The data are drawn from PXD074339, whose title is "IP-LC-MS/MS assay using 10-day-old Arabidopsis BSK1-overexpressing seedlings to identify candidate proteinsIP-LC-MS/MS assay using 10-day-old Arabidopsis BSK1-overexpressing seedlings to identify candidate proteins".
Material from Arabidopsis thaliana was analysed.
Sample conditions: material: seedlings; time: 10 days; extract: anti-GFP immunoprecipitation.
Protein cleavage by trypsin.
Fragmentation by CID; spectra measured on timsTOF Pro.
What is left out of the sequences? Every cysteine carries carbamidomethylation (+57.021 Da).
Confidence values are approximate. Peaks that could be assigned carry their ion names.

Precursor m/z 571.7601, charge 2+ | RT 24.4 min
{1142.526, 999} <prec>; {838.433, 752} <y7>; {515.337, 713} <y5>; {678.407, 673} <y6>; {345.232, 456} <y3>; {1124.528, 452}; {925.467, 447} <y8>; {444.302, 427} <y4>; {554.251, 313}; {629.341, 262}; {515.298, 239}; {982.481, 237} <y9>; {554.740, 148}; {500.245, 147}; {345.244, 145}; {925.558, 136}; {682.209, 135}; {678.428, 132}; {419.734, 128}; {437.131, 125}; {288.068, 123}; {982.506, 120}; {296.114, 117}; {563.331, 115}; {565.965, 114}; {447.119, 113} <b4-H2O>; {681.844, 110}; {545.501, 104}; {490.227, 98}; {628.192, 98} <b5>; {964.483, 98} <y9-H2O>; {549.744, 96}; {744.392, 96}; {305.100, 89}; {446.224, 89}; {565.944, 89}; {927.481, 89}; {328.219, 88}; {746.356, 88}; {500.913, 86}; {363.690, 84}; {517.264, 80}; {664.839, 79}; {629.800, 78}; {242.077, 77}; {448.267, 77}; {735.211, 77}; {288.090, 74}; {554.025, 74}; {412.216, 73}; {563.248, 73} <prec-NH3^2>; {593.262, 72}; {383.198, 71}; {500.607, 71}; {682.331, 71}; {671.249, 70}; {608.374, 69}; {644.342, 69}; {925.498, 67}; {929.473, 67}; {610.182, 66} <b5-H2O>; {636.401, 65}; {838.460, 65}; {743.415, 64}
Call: CGSCYAVGLR (99%)
Calculated monoisotopic mass: 1141.5008 Da | Precursor error: +4.2 ppm | Explained intensity: 48% | Backbone bonds with an ion: 7 of 9 | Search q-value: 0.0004 | Measured neutral mass: 1141.506 Da | Residues the ladder does not order: G8-R10